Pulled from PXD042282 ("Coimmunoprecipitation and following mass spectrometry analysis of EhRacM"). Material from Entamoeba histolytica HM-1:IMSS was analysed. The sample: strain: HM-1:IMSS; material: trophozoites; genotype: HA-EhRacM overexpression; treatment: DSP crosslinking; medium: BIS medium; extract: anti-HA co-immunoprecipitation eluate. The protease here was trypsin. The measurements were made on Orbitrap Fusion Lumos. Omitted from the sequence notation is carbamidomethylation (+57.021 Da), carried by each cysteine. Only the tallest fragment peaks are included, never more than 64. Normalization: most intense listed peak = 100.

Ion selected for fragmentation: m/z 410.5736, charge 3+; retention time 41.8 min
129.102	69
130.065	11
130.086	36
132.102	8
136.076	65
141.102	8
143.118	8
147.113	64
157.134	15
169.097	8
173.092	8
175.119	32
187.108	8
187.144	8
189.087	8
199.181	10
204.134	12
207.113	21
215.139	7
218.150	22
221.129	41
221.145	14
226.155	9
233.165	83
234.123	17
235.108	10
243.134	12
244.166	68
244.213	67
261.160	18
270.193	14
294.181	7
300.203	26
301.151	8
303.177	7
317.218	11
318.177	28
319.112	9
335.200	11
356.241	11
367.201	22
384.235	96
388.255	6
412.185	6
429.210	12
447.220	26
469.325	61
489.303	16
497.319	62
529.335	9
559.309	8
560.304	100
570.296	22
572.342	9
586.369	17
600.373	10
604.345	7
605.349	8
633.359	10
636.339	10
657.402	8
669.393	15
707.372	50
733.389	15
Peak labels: b3 at 384.235, y1-H2O at 129.102, y1 at 147.113, b4 at 497.319, a4 at 469.325, y1-NH3 at 130.086, y2 at 218.150, y7++ at 367.201, y5 at 489.303, y7 at 733.389, y7-CH4SO at 669.393, b2 at 270.193, y3 at 317.218, y7-CH4SO++ at 335.200, a3 at 356.241, y6 at 636.339, y6-CH4SO at 572.342, y4 at 388.255
Proposed peptide: RLNIPM(+15.99)TAVAK
Probability correct: 0.99
Monoisotopic mass: 1228.6962 Da; Mass error: +2.3 ppm; Protein: NAD(FAD)-dependent dehydrogenase, putative (EHI_099700, C4M6H3); Position in protein: 460-470; Species: Entamoeba histolytica; Measured neutral mass: 1228.699 Da